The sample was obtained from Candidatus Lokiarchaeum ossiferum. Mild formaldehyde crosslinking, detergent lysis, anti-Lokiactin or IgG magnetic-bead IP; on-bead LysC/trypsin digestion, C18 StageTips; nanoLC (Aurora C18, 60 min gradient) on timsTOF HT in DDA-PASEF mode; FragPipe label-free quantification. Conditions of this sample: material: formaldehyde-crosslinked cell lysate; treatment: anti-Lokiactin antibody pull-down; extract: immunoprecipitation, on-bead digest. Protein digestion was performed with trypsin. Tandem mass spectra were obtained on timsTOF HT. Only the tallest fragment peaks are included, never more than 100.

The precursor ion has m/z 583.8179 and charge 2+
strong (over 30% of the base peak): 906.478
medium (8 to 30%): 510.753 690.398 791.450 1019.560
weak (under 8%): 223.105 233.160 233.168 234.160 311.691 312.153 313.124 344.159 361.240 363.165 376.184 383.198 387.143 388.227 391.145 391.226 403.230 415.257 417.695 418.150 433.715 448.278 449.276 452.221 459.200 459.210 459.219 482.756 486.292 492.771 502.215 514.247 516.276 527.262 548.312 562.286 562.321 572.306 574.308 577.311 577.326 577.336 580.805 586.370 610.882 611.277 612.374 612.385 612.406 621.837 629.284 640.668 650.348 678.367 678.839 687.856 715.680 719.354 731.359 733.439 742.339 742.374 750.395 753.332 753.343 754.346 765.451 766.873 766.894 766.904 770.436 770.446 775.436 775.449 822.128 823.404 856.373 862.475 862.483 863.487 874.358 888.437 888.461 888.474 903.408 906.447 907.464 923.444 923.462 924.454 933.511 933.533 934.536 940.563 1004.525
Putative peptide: FIDTIESTIK
Assignment confidence: high
Chemical formula: C53H87N11O18
Matched intensity: 43%
Cleavages seen: 7 of 9
Source protein: Tetratricopeptide repeat protein (NEF87_004034, A0ABY6HYW2)
Location: 1008-1017
Organism: Candidatus Lokiarchaeum
Measured neutral mass: 1165.621 Da
Ions assigned: 233.168 [a2]; 361.240 [y3]; 376.184 [b3]; 448.278 [y4]; 459.210 [internal-DTIE]; 459.219 [b4-H2O]; 572.306 [b5-H2O]; 577.326 [y5]; 690.398 [y6]; 719.354 [b6]; 791.450 [y7]; 888.461 [y8-H2O]; 906.478 [y8]; 1019.560 [y9]